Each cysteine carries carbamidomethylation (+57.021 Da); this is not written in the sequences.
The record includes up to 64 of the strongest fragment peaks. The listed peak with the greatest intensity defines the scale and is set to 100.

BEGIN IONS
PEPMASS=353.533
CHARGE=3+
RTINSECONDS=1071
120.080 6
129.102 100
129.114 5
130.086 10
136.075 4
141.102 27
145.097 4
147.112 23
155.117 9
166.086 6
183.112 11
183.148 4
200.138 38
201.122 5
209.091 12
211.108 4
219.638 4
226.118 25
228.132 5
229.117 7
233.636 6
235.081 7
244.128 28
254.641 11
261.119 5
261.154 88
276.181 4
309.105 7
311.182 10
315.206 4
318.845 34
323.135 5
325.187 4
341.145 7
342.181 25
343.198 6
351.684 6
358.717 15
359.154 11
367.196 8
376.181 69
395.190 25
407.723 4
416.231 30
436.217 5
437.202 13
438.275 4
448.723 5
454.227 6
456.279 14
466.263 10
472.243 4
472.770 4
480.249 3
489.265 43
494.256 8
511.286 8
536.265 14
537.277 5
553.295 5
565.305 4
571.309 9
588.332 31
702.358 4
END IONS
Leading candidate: NLDKVIDNK
Estimated confidence: firm
PTMs: none | Explained intensity: 60% | Measured neutral mass: 1057.577 Da
Explained peaks: y1-H2O (129.102), y1-NH3 (130.086), y1 (147.112), a2 (200.138), internal LD-CO (201.122), b2-NH3 (211.108), b2 (228.132), internal LD (229.117), y2-NH3 (244.128), y2 (261.154), internal DKV (343.198), y6 2+ (358.717), y3-NH3 (359.154), y3 (376.181), y7 2+ (416.231), b4-NH3 (454.227), internal LDKV (456.279), y4-NH3 (472.243), y8 2+ (472.770), y4 (489.265), b5-NH3 (553.295), y5-NH3 (571.309), y5 (588.332)

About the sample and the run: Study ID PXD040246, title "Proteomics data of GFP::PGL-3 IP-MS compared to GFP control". Species sampled: Caenorhabditis elegans. The sample: material: embryos; treatment: heat stress (26 °C); extract: GFP-Trap immunoprecipitation. Digestion of the proteins employed trypsin. Fragmentation by HCD; spectra measured on Orbitrap Exploris 480.